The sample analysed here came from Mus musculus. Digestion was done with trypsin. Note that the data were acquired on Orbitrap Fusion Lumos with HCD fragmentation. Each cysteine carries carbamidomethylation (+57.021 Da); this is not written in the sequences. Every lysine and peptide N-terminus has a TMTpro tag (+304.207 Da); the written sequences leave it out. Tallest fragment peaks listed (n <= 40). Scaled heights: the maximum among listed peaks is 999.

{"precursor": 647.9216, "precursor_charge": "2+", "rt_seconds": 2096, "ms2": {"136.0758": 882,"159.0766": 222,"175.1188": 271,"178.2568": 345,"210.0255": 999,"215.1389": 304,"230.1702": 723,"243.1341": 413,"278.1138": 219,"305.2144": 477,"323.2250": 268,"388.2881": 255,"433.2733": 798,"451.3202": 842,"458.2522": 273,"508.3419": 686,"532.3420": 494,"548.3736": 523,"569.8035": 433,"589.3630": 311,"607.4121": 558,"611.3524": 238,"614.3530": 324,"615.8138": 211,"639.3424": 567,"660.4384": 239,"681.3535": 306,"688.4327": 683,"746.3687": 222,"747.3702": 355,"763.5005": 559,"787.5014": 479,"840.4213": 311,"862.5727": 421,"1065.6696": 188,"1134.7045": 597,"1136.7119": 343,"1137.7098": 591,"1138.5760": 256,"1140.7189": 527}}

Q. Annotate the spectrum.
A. [(451.3202, "y1"), (508.3419, "y2"), (607.4121, "y3"), (763.5005, "y5"), (862.5727, "y6"), (433.2733, "b1"), (532.3420, "b2"), (589.3630, "b3"), (688.4327, "b4"), (787.5014, "b5"), (660.4384, "a4"), (305.2144, "cleaved tag")]

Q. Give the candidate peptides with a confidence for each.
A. QVGVVGK
How sure: 99%